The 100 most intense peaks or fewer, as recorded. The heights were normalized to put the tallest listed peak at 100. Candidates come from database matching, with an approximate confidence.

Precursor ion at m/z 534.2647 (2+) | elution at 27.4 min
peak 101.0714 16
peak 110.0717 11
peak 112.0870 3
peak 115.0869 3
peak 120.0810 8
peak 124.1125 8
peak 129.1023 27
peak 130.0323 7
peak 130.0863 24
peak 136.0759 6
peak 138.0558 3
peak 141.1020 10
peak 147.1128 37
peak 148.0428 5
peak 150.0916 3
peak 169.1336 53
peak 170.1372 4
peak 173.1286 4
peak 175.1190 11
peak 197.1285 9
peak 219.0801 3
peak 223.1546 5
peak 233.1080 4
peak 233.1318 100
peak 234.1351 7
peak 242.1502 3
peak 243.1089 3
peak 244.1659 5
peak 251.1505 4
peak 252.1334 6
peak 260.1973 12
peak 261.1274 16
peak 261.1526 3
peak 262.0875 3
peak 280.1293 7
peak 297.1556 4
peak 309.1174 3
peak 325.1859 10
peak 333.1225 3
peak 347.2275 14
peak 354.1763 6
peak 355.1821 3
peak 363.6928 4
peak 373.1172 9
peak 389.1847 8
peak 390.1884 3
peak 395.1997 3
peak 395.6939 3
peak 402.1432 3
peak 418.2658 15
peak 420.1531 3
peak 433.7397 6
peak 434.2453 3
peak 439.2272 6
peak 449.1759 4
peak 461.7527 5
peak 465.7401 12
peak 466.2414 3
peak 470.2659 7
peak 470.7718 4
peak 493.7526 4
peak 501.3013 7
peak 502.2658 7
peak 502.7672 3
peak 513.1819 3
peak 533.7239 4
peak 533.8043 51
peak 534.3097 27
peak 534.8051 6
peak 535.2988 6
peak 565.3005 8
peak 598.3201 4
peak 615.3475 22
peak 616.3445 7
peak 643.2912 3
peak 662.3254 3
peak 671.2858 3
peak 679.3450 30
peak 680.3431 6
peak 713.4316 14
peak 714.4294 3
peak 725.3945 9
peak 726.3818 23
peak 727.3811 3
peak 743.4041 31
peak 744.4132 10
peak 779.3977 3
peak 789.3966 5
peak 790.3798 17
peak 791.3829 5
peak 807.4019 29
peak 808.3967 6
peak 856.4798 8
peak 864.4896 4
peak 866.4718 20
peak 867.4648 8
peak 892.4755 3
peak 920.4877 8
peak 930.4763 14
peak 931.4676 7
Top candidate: M[Oxidation]LQNM[Oxidation]ASIK (0.99)
Molecular formula: C43H78N12O15S2; Calculated monoisotopic mass: 1066.5151 Da; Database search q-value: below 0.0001; Protein's organism: Homo sapiens
What each peak is: 101.0714 = immonium Q; 129.1023 = y1-H2O; 130.0863 = y1-NH3; 147.1128 = y1; 197.1285 = b2-CH4SO; 233.1318 = a2; 234.1351 = a2 isotope; 260.1973 = y2; 261.1274 = b2; 325.1859 = b3-CH4SO; 333.1225 = int. NM[Oxidation]A; 347.2275 = y3; 389.1847 = b3; 390.1884 = b3 isotope; 395.1997 = y7-H2O 2+; 395.6939 = y7-NH3 2+; 418.2658 = y4; 420.1531 = int. NM[Oxidation]AS; 439.2272 = b4-CH4SO; 501.3013 = y5-CH4SO; 502.2658 = precursor-CH4SO 2+; 502.7672 = precursor-CH4SO 2+ isotope; 565.3005 = y5; 615.3475 = y6-CH4SO; 679.3450 = y6; 680.3431 = y6 isotope; 743.4041 = y7-CH4SO; 744.4132 = y7-CH4SO isotope; 789.3966 = y7-H2O; 790.3798 = y7-NH3; 791.3829 = y7-NH3 isotope; 807.4019 = y7; 920.4877 = y8

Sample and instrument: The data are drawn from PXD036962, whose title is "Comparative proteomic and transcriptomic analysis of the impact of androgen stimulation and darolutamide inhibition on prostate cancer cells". The sample was obtained from Homo sapiens. Sample details: strain: VCaP; material: prostate cancer cell line. The protease used was trypsin. The peptide ions were fragmented by HCD; the mass spectrometer was Q Exactive Plus.